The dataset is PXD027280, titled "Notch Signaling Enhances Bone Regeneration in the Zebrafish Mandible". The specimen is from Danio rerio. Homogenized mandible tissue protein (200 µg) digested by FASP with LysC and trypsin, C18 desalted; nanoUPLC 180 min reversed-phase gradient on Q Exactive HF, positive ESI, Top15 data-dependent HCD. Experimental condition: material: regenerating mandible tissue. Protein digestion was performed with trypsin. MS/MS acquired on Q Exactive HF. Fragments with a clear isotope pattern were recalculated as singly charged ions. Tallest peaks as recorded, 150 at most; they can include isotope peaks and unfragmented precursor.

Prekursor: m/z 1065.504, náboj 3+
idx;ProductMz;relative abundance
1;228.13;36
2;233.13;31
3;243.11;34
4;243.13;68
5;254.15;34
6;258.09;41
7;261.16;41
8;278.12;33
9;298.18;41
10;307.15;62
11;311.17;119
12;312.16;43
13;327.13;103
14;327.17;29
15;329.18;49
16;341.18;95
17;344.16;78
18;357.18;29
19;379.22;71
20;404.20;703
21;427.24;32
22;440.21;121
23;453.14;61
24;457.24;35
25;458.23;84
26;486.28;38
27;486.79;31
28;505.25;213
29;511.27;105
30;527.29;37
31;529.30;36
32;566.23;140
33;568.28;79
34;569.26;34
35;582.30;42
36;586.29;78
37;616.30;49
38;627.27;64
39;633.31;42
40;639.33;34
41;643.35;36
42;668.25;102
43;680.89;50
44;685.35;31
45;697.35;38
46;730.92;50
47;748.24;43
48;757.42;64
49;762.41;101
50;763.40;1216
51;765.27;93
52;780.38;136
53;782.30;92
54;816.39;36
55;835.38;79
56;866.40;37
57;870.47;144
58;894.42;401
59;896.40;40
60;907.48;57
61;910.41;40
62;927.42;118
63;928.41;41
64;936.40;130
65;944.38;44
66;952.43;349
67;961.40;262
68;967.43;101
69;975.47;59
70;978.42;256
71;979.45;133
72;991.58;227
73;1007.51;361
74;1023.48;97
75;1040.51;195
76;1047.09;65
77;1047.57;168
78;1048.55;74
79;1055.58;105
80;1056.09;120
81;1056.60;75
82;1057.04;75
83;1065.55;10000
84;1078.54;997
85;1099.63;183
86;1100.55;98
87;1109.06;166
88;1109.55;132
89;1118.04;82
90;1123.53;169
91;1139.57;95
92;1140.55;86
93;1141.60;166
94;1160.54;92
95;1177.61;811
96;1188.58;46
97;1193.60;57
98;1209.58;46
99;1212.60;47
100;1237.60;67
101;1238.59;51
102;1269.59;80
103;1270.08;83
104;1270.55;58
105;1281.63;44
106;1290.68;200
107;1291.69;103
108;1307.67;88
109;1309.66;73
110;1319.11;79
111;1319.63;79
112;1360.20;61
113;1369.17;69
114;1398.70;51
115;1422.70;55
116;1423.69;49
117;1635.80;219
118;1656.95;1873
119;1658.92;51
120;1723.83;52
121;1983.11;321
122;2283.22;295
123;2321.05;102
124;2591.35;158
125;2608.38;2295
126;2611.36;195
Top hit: TDSSNYNPVPLWNAGC(cam)QIVALNFQTPC(cam)K [firm, 99%]
Chemical formula: C140H212N38O44S2; Monoisotopic mass: 3193.4961 Da; Intensity explained: 19%; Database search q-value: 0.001; Protein match: Phosphoinositide phospholipase C (plcd1a, A0A0R4IGD7); Protein positions: 551-578; Precursor neutral mass: 3193.490 Da
Peak annotations: 243.11 (NAG internal) | 307.15 (y2) | 311.17 (NPV internal) | 327.17 (QTP internal) | 404.20 (y3) | 505.25 (y4) | 511.27 (PLWN internal) | 633.31 (y5) | 639.33 (PLWNAG internal) | 668.25 (b6) | 765.27 (b7-NH3) | 780.38 (y6) | 782.30 (b7) | 894.42 (y7) | 961.40 (b9-NH3) | 978.42 (b9) | 1007.51 (y8) | 1078.54 (y9) | 1100.55 (y19-NH3²⁺) | 1109.06 (y19²⁺) | 1177.61 (y10) | 1188.58 (b11) | 1290.68 (y11) | 1291.69 (y11+i) | 1635.80 (y14)